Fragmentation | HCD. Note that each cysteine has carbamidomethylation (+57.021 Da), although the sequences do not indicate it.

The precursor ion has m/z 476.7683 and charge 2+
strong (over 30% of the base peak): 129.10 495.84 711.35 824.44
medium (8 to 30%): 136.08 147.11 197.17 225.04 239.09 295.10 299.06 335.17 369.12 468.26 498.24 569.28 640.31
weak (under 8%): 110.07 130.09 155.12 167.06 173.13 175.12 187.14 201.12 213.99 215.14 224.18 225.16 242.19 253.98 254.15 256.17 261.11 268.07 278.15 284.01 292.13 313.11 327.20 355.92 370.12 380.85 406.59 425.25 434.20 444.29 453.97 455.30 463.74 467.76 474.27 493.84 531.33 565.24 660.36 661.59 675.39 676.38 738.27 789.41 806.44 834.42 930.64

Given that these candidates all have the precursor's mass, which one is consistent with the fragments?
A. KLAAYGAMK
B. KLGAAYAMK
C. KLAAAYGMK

Selected: C, KLAAAYGMK.

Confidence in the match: 0.99
Fragment ions: y1-H2O 129.10; y7 711.35; y8 824.44; y3 335.17; parent-NH3++ 468.26; y4 498.24; y6 640.31; y1 147.11; immonium Y 136.08; y5 569.28; y1-NH3 130.09; y2 278.15; b7 675.39; b2-H2O 224.18; b2-NH3 225.16; b2 242.19; b5 455.30; parent-H2O++ 467.76; int LAAA 327.20; int LAA 256.17; int AYG 292.13